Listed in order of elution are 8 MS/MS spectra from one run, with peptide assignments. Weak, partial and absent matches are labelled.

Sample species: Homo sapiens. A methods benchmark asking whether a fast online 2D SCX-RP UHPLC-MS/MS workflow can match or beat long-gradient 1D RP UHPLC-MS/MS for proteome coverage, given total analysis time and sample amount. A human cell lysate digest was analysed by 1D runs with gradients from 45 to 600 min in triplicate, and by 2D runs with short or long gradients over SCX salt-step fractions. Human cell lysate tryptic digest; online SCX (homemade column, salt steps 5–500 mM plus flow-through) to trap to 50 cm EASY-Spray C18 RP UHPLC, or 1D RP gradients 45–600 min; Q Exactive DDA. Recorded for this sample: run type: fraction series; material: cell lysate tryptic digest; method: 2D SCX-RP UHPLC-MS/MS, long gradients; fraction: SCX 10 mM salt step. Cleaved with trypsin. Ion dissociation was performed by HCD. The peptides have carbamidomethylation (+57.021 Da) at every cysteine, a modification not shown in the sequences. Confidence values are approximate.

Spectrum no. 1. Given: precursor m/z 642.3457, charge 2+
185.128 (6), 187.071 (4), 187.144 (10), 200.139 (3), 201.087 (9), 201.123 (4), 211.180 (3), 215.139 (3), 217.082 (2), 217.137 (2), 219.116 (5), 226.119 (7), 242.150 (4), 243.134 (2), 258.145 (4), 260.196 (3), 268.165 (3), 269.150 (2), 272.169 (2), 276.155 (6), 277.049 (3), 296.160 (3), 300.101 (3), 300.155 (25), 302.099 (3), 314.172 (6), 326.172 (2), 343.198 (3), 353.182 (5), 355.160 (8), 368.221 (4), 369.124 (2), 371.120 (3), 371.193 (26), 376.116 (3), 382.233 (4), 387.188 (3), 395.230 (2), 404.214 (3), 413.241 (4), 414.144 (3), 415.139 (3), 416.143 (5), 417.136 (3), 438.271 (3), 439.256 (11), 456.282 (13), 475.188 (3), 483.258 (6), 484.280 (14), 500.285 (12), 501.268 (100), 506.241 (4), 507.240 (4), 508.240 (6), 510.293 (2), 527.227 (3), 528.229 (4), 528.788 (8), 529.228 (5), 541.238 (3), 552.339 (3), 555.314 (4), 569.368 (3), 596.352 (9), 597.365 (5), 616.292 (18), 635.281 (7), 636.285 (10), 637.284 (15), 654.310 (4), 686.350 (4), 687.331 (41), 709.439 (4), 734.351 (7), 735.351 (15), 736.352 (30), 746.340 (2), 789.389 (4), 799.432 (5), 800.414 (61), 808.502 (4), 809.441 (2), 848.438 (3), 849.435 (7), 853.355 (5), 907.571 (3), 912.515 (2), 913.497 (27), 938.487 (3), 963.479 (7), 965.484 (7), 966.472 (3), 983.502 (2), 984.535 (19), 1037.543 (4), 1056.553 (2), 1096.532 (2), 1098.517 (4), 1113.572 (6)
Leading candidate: GLEALLADPQQ[+0.9840]K
Posterior probability: 0.95
Share of listed intensity explained: 56% | Precursor neutral mass: 1282.677 Da
Interpreted peaks: internal AL = 185.128, internal AD = 187.071, internal EA = 201.087, internal LE-CO = 215.139, internal PQ = 226.119, internal LE = 243.134, y2-H2O = 258.145, y2 = 276.155, internal LEA-H2O = 296.160, b3 = 300.155, internal LEA = 314.172, a4 = 343.198, b4-H2O = 353.182, internal PQQ[+0.9840] = 355.160, b4 = 371.193, y3-NH3 = 387.188, y3 = 404.214, internal LLAD = 413.241, a5 = 456.282, y4-H2O = 483.258, b5 = 484.280, y4 = 501.268, a6 = 569.368, b6 = 597.365, y5 = 616.292, y6 = 687.331, y7 = 800.414, y8 = 913.497, y9 = 984.535, y10 = 1113.572

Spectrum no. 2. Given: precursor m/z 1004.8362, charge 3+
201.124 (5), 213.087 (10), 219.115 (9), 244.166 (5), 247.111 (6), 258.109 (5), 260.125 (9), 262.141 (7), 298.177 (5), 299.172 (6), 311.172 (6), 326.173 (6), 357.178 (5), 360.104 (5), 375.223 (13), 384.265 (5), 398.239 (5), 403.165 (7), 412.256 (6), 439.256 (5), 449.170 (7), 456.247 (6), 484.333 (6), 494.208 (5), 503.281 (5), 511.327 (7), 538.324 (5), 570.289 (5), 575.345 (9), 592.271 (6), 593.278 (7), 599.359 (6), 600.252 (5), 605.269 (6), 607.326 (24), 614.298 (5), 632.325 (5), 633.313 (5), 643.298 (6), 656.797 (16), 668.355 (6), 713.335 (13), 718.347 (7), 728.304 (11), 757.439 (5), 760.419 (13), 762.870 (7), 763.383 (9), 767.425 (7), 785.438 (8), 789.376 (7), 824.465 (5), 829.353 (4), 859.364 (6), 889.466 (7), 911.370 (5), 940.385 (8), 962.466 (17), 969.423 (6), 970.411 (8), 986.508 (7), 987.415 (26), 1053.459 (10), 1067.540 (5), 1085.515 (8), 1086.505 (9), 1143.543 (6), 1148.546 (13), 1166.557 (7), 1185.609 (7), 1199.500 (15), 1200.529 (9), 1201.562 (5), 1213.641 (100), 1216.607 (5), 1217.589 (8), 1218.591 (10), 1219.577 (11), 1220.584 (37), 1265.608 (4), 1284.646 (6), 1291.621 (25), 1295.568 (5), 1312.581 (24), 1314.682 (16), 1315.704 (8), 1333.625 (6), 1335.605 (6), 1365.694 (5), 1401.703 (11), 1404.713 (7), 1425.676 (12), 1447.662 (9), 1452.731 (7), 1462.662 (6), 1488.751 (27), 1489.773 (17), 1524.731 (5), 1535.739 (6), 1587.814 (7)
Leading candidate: SATPVNCEQPDILVSSTPINEGQTVLDK
Posterior probability: 0.99
Share of listed intensity explained: 42% | Precursor neutral mass: 3011.487 Da
Interpreted peaks: b3 = 260.125, y2 = 262.141, internal TPV = 298.177, internal PVN = 311.172, internal PDI = 326.173, b4 = 357.178, y3 = 375.223, internal PDIL = 439.256, b5 = 456.247, internal PDILV = 538.324, b6 = 570.289, y5 = 575.345, y11^2+ = 607.326, internal PVNCEQ = 728.304, y7 = 760.419, b8 = 859.364, y8 = 889.466, b9-H2O = 969.423, b9-NH3 = 970.411, b9 = 987.415, b11 = 1199.500, y11 = 1213.641, b12-NH3 = 1295.568, b12 = 1312.581, y12 = 1314.682, y13 = 1401.703, b13 = 1425.676, y14 = 1488.751, b14 = 1524.731, y15 = 1587.814

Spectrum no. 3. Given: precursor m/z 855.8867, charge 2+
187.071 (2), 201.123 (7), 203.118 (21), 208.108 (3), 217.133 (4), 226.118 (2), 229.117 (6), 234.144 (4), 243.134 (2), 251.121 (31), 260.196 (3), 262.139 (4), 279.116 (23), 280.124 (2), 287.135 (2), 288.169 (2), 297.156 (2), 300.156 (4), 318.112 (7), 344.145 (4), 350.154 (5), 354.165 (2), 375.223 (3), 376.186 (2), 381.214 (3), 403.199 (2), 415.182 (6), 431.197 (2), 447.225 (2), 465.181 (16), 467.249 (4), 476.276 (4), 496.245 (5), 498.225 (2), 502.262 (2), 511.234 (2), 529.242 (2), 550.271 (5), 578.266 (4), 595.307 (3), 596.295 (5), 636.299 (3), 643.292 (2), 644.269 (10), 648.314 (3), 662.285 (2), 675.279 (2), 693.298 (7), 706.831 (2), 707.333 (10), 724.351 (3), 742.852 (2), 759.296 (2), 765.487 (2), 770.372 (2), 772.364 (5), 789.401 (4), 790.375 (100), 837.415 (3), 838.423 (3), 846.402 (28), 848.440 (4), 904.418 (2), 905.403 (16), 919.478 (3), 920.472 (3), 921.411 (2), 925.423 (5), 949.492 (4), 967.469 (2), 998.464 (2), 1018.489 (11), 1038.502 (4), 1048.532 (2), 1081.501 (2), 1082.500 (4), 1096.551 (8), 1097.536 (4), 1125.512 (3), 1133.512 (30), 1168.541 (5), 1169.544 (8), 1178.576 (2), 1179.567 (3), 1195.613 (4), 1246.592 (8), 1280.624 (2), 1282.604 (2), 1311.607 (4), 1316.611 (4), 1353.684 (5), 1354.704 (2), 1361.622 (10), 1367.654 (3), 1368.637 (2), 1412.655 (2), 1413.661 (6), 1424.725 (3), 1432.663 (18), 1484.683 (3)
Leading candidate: FMADIDLDPGCTLN[+0.9840]K
Posterior probability: 0.99
Share of listed intensity explained: 58% | Precursor neutral mass: 1709.759 Da
Interpreted peaks: internal AD = 187.071, internal DI-CO = 201.123, internal DI = 229.117, a2 = 251.121, y2 = 262.139, b2 = 279.116, internal ADI = 300.156, internal MAD = 318.112, internal DID = 344.145, b3 = 350.154, y3 = 375.223, internal ADID = 415.182, internal MADI = 431.197, b4 = 465.181, y4 = 476.276, internal PGCTL = 529.242, a5 = 550.271, b5 = 578.266, y5 = 636.299, internal PGCTLN[+0.9840] = 644.269, b6-H2O = 675.279, b6 = 693.298, y7-H2O = 772.364, y7 = 790.375, y8 = 905.403, b8 = 921.411, y9 = 1018.489, y10 = 1133.512, y11 = 1246.592, y12 = 1361.622, y13 = 1432.663

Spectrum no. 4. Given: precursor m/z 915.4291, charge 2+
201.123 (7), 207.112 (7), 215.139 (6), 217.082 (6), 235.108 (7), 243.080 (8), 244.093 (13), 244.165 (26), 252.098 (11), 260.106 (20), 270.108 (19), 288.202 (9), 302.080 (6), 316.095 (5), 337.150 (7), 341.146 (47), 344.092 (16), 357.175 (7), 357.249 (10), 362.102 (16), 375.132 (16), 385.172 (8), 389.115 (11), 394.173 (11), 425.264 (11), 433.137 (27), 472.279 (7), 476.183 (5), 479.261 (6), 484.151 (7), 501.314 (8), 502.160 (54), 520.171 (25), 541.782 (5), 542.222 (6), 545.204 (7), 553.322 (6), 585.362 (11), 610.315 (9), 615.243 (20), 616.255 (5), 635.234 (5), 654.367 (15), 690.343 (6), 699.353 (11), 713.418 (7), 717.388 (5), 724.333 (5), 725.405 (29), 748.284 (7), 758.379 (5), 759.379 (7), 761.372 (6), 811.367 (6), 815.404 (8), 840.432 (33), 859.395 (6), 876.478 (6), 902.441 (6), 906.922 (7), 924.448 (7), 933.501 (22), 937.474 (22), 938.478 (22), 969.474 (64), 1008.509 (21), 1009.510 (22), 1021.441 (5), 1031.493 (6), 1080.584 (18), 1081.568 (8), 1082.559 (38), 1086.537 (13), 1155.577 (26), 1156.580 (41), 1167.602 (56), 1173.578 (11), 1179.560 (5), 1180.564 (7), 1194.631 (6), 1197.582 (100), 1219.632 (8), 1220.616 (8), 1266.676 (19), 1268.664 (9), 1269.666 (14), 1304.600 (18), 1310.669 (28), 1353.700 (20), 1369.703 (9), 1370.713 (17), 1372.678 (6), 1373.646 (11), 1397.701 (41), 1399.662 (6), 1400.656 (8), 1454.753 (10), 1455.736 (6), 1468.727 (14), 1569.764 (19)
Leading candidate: [+43.0058]-ASCASIDIEDATQHLR
Posterior probability: 0.99
Share of listed intensity explained: 28% | Precursor neutral mass: 1828.844 Da
Interpreted peaks: y2 = 288.202, y3 = 425.264, y9^2+ = 541.782, y4 = 553.322, y5 = 654.367, y12-H2O^2+ = 690.343, y12^2+ = 699.353, y6 = 725.405, y7 = 840.432, y8 = 969.474, y9 = 1082.559, y10-NH3 = 1180.564, y10 = 1197.582, y11 = 1310.669, y12 = 1397.701, y13 = 1468.727

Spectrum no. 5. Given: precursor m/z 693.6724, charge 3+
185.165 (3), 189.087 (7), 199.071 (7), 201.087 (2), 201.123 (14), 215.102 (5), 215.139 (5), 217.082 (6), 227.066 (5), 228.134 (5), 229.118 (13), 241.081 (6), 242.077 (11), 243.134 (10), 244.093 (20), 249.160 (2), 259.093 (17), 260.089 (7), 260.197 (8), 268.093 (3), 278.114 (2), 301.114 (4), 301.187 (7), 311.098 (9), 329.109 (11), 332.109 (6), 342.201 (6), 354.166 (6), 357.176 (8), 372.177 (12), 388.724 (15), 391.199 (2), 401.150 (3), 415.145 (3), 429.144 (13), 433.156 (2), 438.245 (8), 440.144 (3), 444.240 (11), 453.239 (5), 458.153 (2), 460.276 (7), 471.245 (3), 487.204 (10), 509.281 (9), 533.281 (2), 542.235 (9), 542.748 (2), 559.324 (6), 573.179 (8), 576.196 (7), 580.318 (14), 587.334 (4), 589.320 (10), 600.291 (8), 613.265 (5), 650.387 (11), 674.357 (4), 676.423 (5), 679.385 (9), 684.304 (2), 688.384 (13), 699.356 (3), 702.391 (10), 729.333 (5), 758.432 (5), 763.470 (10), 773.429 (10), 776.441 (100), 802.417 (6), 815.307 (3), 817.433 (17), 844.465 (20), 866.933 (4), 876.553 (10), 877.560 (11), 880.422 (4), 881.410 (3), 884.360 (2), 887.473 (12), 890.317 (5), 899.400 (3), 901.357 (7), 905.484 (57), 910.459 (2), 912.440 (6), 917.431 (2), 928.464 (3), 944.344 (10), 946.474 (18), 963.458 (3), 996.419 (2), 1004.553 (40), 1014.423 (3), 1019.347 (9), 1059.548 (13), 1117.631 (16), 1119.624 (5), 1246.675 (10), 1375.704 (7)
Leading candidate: [+43.0058]-DTSEDIEELVEPVAAHGPK
Posterior probability: 0.99
Share of listed intensity explained: 58% | Precursor neutral mass: 2077.995 Da
Interpreted peaks: internal TS = 189.087, internal SE-H2O = 199.071, internal DI-CO = 201.123, internal IE-CO = 215.139, internal SE = 217.082, internal DI = 229.118, internal EE-H2O = 241.081, b2-H2O = 242.077, internal IE = 243.134, internal EE = 259.093, b2 = 260.089, y3 = 301.187, b3-H2O = 329.109, internal SED = 332.109, internal ELV = 342.201, internal IEE-H2O = 354.166, internal IEE = 372.177, y8^2+ = 388.724, internal TSED = 433.156, y4 = 438.245, y9-H2O^2+ = 444.240, y9^2+ = 453.239, b4-H2O = 458.153, internal EELV = 471.245, internal EDIE = 487.204, y5 = 509.281, internal PVAAHG = 533.281, y11^2+ = 559.324, b5-H2O = 573.179, y6 = 580.318, y7 = 679.385, y8 = 776.441, y15^2+ = 802.417, b7-H2O = 815.307, y16^2+ = 866.933, y9-H2O = 887.473, y9 = 905.484, y17^2+ = 910.459, b8-H2O = 944.344, y10 = 1004.553, y11 = 1117.631, y12 = 1246.675, y13 = 1375.704

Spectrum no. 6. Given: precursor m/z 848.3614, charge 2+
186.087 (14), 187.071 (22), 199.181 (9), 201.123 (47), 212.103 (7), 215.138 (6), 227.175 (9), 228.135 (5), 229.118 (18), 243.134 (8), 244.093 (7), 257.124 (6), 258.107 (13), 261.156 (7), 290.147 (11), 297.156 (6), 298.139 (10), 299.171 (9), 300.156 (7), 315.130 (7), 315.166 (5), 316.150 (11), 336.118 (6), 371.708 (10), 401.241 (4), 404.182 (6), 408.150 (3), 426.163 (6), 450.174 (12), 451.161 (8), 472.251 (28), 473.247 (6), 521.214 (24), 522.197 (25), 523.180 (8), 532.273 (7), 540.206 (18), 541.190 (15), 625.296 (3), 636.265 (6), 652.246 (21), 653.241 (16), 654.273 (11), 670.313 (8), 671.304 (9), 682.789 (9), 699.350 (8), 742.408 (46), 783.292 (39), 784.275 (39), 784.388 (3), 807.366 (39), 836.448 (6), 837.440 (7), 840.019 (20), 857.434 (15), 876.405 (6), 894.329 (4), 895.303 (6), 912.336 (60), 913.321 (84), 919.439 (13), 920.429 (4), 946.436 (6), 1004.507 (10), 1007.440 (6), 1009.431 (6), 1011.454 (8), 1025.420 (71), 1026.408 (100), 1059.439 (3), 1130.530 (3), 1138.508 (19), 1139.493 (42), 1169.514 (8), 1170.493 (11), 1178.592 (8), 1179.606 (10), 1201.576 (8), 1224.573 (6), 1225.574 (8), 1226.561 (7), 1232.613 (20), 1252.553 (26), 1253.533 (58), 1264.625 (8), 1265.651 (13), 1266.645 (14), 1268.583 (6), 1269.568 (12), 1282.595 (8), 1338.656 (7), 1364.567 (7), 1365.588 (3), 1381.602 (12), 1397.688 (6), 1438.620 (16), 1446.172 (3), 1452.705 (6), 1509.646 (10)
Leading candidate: GEAGQN[+0.9840]LLEMMACDR
Posterior probability: 0.55
Also possible: GEAGQ[+0.9840]NLLEMMACDR (confidence 0.45)
Precursor neutral mass: 1694.708 Da
Interpreted peaks (top candidate): b2 = 187.071, internal AGQ = 257.124, b3 = 258.107, y2 = 290.147, b4 = 315.130, b5-NH3 = 426.163, y3 = 450.174, y4 = 521.214, b6-H2O = 540.206, b6-NH3 = 541.190, y5 = 652.246, b7-NH3 = 654.273, b7 = 671.304, y11-NH3^2+ = 682.789, y6 = 783.292, b8 = 784.388, y7-H2O = 894.329, y7-NH3 = 895.303, y7 = 912.336, y8 = 1025.420, y9 = 1138.508, y10 = 1253.533, y11-NH3 = 1364.567, y11 = 1381.602, y12 = 1438.620, y13 = 1509.646

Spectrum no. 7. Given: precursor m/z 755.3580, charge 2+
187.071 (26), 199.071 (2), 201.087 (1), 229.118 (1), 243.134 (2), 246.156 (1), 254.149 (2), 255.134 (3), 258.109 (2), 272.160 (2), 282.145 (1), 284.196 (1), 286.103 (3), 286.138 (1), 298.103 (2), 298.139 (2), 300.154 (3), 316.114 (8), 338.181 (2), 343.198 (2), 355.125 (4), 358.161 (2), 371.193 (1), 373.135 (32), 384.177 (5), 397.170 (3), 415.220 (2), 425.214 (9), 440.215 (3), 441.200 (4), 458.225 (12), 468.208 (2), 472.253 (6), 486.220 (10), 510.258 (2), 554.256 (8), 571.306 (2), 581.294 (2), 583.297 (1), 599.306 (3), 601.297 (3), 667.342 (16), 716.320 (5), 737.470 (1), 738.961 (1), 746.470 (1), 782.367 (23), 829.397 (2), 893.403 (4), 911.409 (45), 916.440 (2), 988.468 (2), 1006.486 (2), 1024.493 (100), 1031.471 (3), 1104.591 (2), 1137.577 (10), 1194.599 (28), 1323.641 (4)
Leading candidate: DAEGILEDLQ[+0.9840]SYR
Posterior probability: 0.99
Share of listed intensity explained: 85% | Precursor neutral mass: 1508.701 Da
Interpreted peaks: b2 = 187.071, internal AE = 201.087, internal DL = 229.118, internal LE = 243.134, internal AEG = 258.109, internal EGI-H2O = 282.145, internal GIL = 284.196, b3-H2O = 298.103, internal EGI = 300.154, b3 = 316.114, y2 = 338.181, b4-H2O = 355.125, internal LED = 358.161, internal AEGI = 371.193, b4 = 373.135, y3 = 425.214, a5 = 458.225, b5-H2O = 468.208, b5 = 486.220, y4 = 554.256, a6 = 571.306, b6-H2O = 581.294, b6 = 599.306, y5 = 667.342, y6 = 782.367, y7-H2O = 893.403, y7 = 911.409, y8-H2O = 1006.486, y8 = 1024.493, y9 = 1137.577, y10 = 1194.599, y11 = 1323.641

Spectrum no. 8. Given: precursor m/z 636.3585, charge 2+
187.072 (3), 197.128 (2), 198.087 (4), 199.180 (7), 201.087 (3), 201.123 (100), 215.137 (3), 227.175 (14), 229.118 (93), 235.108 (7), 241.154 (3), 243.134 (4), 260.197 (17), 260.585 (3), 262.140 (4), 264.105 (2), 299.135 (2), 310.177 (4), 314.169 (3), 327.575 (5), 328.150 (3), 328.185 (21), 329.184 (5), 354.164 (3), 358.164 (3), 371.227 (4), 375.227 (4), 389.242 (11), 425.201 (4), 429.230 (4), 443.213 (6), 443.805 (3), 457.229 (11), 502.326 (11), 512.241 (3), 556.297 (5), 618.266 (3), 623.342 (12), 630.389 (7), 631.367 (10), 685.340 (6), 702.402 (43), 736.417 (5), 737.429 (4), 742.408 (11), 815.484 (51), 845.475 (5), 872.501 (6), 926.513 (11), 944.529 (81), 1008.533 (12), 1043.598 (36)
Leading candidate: N[+0.9840]LVELAELELK
Posterior probability: 0.99
Share of listed intensity explained: 78% | Precursor neutral mass: 1270.702 Da
Interpreted peaks: internal AE = 201.087, a2 = 201.123, internal EL-CO = 215.137, b2 = 229.118, internal EL = 243.134, y2 = 260.197, b3-H2O = 310.177, internal ELA = 314.169, b3 = 328.185, y3-H2O = 371.227, y3 = 389.242, internal ELAE = 443.213, b4 = 457.229, y4 = 502.326, b6-H2O = 623.342, y5 = 631.367, y6 = 702.402, y7 = 815.484, y8-H2O = 926.513, y8 = 944.529, y9 = 1043.598